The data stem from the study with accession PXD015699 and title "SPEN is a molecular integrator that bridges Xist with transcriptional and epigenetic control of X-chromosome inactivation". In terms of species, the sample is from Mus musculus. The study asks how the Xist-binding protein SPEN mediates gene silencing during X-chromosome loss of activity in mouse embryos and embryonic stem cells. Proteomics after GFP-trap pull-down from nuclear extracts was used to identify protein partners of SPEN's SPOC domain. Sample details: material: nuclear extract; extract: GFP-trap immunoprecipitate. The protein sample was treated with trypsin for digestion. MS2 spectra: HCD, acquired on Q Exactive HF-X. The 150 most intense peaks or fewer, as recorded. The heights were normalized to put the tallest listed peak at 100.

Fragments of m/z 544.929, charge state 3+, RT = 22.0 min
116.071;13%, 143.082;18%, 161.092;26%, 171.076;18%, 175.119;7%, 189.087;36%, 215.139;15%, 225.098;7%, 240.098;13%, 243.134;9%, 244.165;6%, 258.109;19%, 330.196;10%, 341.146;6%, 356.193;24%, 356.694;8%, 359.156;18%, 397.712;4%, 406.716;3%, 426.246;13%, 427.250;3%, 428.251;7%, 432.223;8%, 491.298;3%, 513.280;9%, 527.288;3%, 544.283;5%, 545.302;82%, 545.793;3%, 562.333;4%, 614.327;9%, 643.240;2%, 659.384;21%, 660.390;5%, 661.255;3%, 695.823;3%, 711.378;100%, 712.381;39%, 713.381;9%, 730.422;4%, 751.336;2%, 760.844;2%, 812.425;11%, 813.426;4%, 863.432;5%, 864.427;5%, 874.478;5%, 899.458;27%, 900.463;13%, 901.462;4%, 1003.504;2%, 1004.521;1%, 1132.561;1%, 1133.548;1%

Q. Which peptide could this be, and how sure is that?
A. LEEEEEGSAPATSRK - high, 99%

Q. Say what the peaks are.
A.
659.384,y6
215.139,a2
330.196,y6++
243.134,b2
660.390,y6 13C
874.478,y9
730.422,y7
562.333,y5
491.298,y4
695.823,y13++
751.336,y14-H2O++
1132.561,y11
Likely co-fragmented peptide: STSTPTSPGPR (2+), giving y1 175.119, b2 189.087, y4 426.246, y5 513.280, y6 614.327, y7 711.378, y8 812.425, y9 899.458